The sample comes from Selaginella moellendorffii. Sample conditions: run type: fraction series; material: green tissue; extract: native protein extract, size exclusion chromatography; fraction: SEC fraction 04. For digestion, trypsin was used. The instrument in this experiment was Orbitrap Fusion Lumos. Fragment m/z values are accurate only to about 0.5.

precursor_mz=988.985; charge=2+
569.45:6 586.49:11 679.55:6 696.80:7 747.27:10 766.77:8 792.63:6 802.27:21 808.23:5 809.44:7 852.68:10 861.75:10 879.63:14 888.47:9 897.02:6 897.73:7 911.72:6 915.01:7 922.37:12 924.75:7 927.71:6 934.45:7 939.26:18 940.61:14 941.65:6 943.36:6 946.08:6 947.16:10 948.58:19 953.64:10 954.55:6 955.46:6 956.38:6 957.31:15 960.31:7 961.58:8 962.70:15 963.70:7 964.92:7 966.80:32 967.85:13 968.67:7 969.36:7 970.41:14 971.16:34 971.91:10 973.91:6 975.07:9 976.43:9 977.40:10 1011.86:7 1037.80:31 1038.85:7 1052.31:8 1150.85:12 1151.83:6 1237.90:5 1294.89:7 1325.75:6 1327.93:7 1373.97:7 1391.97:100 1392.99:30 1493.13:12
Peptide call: ALANDTPGSLASSLDELM(ox)R [very strong, 99%]
PTMs: oxidation on M18
Chemical formula: C81H137N23O32S
Theoretical neutral mass: 1975.9521 Da
Share of listed intensity explained: 53%
Cleavages seen: 11 of 18
Stretches of unproven order: L2-D5, D15-R19
Peak assignments: y13 1391.97, y8 966.80, y9 1037.80, y13 isotope 1392.99, y8-18 948.58, y7 879.63, b10 940.61, y8 isotope 967.85, y10 1150.85, y14 1493.13, b6 586.49, y16^2 or y7-18 861.75, y18^2 953.64, y14^2 747.27, y16-18^2 852.68, y13-18 1373.97, y9 isotope 1038.85, b11 1011.86, y13^2 696.80, y12 1294.89, y5 679.55, y6 792.63, b6-17 569.45, b10 isotope 941.65, y10 isotope 1151.83, y11 1237.90